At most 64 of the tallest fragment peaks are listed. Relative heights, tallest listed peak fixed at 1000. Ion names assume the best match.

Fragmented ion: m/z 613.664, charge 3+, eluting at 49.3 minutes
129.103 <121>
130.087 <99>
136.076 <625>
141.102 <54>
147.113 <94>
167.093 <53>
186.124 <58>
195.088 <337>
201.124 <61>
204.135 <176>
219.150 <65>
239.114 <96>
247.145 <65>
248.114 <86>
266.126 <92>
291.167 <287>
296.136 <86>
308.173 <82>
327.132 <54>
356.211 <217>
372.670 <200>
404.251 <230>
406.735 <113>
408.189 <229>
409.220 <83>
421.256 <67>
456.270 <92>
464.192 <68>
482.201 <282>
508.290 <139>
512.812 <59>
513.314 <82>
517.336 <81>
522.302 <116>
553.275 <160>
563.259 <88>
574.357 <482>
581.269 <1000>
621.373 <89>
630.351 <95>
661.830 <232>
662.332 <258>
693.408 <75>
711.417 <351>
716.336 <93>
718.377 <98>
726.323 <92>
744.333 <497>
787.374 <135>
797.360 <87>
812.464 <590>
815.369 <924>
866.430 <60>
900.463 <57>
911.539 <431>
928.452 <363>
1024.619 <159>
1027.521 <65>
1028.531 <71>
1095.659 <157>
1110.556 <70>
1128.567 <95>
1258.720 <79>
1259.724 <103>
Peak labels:
- y1 +K, 147.113
- y2 +G, 204.135
- y3 +S, 291.167
- y4 +L, 404.251
- y5 +I, 517.336
- y6 +G, 574.357
- y7 +H, 711.417
- y7^2+, 356.211
- y8 +T, 812.464
- y8^2+, 406.735
- y9 +V, 911.539
- y9^2+, 456.270
- y10 +I, 1024.619
- y10^2+, 512.812
- y11 +A, 1095.659
- y12 +Y, 1258.720
- b2 +HG, 195.088
- b3 +A, 266.126
- b5 +SE, 482.201
- b6 +V, 581.269
- b7 +Y, 744.333
- b7^2+, 372.670
- b8 +A, 815.369
- b8^2+, 408.189
- b9 +I, 928.452
- b10 +V, 1027.521
- b11 +T, 1128.567
- b13^2+ +HG, 661.830
- b14^2+ +I, 718.377
- y1-18, 129.103
- y1-17, 130.087
- y2-18, 186.124
- y7-18, 693.408
- b3-18, 248.114
- b5-18, 464.192
- b6-18, 563.259
- b7-18, 726.323
- b8-18, 797.360
- b11-18, 1110.556
- a2, 167.093
- a6, 553.275
- a7, 716.336
- a8, 787.374
- a9, 900.463
- internal VT, 201.124
- internal TH, 239.114
- internal THG, 296.136
- internal HGI, 308.173
- internal THGI, 409.220
- internal HGIL, 421.256
- immonium Y, 136.076
- b13^2+ isotope, 662.332
- b10 isotope, 1028.531
- y12 isotope, 1259.724
Call: HGASEVYAIVTHGILSGK 0.99
Monoisotopic mass: 1837.9686 Da | Explained intensity: 93% | Backbone bonds with an ion: 15 of 17 | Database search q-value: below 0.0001 | Species: Gibberella zeae | Neutral mass: 1837.970 Da

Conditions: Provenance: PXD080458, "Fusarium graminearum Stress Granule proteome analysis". The sample is from Fusarium graminearum. Sample details: extract: stress granule-enriched fraction. The peptides come from proteins digested with trypsin. The data come from Q Exactive.